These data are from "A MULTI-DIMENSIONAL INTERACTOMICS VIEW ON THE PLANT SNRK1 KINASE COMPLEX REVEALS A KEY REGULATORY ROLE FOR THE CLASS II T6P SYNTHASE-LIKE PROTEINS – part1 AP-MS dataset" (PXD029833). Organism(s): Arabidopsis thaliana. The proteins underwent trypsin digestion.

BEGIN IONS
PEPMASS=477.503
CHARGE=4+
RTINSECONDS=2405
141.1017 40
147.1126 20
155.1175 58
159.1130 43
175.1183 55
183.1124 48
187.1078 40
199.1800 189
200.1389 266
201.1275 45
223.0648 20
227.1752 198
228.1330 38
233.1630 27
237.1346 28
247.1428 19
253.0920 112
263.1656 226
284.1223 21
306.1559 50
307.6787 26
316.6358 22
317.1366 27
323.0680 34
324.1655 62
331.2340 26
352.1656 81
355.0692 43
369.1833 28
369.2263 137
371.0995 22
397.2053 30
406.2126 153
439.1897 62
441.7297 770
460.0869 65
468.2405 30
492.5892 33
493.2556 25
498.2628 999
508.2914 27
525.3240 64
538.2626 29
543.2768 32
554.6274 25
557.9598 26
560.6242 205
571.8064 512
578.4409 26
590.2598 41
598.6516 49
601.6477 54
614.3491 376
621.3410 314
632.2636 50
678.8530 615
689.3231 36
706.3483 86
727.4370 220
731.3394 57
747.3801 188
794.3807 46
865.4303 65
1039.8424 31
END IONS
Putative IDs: {"NLSVHDVFLAGNDRPPR": "high"}
Formula: C83H131N27O25 | Monoisotopic mass: 1905.9809 Da | Explained intensity: 56% | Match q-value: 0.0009 | From protein: Protein OXIDATIVE STRESS 3 LIKE 3 (O3L3, Q29PZ2) | Protein's organism: Arabidopsis thaliana | Neutral mass: 1905.983 Da
Fragment ions: 441.7297: y8++, 678.8530: y12++, 571.8064: y10++, 621.3410: y11++, 200.1389: a2+, 263.1656: y4++, 560.6242: y15+++, 747.3801: y13++, 406.2126: y7++, 369.2263: y3+, 253.0920: HD internal, 865.4303: y8-NH3+, 525.3240: y4+, 324.1655: SVH internal, 439.1897: SVHD internal, 175.1183: y1+, 306.1559: SVH-H2O internal, 794.3807: y7-NH3+, 159.1130: SV-CO internal, 187.1078: SV internal, 228.1330: b2+, 397.2053: b4-NH3+, 369.1833: y6-NH3++, 237.1346: VH internal, 247.1428: VF internal